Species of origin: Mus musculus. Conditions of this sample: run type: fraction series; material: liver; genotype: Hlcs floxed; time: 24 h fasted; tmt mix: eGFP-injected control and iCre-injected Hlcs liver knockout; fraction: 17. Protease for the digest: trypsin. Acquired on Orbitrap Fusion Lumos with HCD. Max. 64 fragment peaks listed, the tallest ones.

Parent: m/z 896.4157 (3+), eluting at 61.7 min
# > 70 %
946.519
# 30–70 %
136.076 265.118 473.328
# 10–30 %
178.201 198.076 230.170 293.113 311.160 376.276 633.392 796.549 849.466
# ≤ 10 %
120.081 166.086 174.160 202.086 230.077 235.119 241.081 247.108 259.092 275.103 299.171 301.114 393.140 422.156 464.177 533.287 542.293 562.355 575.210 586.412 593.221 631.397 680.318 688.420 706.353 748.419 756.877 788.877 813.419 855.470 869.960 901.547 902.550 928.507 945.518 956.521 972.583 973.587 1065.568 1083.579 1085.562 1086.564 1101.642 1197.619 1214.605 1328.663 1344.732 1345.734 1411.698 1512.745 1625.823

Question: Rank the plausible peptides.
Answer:
* YEEYDNAIITM[+15.9949]MNHPTDAWK[+229.1629]	probable

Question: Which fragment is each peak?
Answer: 136.076 Imm-Y, 230.077 DN internal, 230.170 intact tag, 235.119 HP internal, 241.081 EE-H2O internal, 259.092 EE internal, 265.118 a2, 275.103 b2-H2O, 293.113 b2, 299.171 NAI internal, 301.114 DNA internal, 376.276 y1, 393.140 YDN internal, 422.156 b3, 464.177 YDNA internal, 533.287 y7-H2O++, 542.293 y7++, 562.355 y2, 633.392 y3, 748.419 y4, 756.877 y11-CH4SO++, 788.877 y11++, 849.466 y5, 928.507 y6-H2O, 946.519 y6, 1065.568 y7-H2O, 1083.579 y7, 1197.619 y8, 1328.663 y9, 1411.698 y10-CH4SO, 1512.745 y11-CH4SO, 1625.823 y12-CH4SO

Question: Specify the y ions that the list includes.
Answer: y1, y2, y3, y4, y5, y6, y7, y8, y9 and y11.

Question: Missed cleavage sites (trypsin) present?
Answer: None.